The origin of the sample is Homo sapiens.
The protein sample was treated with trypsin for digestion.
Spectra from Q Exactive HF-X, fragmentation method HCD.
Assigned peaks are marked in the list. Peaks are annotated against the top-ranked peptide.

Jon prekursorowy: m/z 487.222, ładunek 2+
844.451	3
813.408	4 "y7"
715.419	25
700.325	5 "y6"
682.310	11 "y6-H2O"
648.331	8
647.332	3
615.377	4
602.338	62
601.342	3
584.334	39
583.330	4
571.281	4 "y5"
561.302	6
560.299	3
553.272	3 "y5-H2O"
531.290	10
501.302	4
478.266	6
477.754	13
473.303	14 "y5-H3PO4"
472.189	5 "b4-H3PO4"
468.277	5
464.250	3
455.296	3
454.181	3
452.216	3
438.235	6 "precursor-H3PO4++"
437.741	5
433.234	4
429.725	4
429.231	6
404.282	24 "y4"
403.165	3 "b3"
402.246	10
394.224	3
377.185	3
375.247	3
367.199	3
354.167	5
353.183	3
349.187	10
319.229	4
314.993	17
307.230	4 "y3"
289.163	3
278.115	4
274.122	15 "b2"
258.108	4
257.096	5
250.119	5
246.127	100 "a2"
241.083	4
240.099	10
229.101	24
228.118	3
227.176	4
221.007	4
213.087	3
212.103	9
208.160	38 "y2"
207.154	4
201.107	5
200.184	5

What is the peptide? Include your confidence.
{"C[+57.0215]LES[+79.9663]PVGK[+4.0251]": 0.99}

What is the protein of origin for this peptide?
Isoform 2 of Casein kinase I isoform alpha (CSNK1A1, P48729-2), residues 153 to 160.